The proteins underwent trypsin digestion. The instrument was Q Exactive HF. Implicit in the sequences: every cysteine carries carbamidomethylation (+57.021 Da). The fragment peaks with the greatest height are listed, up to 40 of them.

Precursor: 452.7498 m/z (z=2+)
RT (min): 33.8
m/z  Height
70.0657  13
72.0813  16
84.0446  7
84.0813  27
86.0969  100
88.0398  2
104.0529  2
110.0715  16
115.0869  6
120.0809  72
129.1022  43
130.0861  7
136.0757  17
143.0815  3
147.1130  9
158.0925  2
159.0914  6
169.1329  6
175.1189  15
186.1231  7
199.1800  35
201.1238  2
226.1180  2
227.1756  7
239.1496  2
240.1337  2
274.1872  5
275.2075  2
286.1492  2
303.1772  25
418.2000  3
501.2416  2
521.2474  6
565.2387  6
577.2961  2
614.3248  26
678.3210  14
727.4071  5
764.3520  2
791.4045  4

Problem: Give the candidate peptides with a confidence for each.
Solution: IILM[Oxidation]DQR
Match probability: 99%

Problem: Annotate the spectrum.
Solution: 175.1189: y1, 303.1772: y2, 418.2000: y3, 565.2387: y4, 678.3210: y5, 791.4045: y6, 227.1756: b2, 158.0925: y1-NH3, 286.1492: y2-NH3, 501.2416: y4-CH4SO, 614.3248: y5-CH4SO, 727.4071: y6-CH4SO, 199.1800: a2, 84.0446: Q-NH3 immonium, 86.0969: L/I immonium, 88.0398: D immonium, 104.0529: M immonium